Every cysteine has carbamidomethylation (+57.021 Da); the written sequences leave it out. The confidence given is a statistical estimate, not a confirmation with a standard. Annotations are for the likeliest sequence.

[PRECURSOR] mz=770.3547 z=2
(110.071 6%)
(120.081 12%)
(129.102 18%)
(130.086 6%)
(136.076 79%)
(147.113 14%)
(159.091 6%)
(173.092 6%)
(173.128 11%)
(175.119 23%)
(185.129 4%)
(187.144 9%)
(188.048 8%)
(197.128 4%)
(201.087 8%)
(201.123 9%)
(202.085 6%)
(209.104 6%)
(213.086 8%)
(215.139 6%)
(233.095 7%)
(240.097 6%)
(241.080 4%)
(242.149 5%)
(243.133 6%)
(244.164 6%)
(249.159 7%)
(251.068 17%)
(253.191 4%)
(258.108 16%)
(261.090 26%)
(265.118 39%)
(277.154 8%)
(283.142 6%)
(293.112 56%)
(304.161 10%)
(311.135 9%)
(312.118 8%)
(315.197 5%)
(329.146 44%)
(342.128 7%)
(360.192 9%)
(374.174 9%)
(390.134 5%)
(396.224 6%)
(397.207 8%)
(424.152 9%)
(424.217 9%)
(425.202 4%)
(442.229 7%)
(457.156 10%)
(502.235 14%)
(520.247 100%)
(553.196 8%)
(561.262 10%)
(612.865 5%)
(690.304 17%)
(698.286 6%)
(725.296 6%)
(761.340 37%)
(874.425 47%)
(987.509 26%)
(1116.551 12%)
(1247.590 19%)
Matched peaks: Y immonium at 136.076, int AE-CO at 173.092, y1 at 175.119, int LA at 185.129, int AE at 201.087, int EI-CO at 215.139, int EM-CO at 233.095, int EQ-H2O at 240.097, int EI at 243.133, int EQ at 258.108, int EM at 261.090, a2 at 265.118, b2 at 293.112, y2 at 304.161, int AEQ-H2O at 311.135, int AEQ at 329.146, int MEI at 374.174, int EME at 390.134, b3 at 424.152, int LAEQ at 442.229, b4 at 553.196, y4 at 561.262, y5 at 690.304, y6 at 761.340, y7 at 874.425, y8 at 987.509, y9 at 1116.551, y10 at 1247.590
ID: YEMEILAEQEER, 0.99
Modified residues: none
Molecular formula: C65H102N16O25S
Theoretical neutral mass: 1538.6923 Da
Intensity explained: 59%
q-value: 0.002

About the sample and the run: Sample details: organism: Heteractis magnifica; material: tentacle tissue. The proteins had been digested by trypsin. Spectra from Q Exactive, fragmentation method HCD.